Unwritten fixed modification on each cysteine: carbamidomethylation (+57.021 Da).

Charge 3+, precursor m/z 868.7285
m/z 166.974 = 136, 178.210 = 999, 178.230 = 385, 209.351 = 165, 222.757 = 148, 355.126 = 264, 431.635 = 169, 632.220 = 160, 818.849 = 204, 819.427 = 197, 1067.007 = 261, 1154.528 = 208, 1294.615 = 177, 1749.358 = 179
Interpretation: EAGDVCYADVQK[GG]DGVGM[Oxidation]VEYLR, low, 60%; alternatively none of these, low, 40%
Explained peaks:
y10 1154.53
y17++ 1067.01
b4-H2O 355.13

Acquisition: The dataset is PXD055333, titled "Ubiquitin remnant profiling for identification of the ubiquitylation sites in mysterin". The sample analysed here came from Homo sapiens. Sample details: strain: HEK293T; material: cells; extract: K-ε-GG ubiquitin remnant peptide enrichment. Digestion enzyme: trypsin. Instrument: Orbitrap Fusion Lumos, HCD.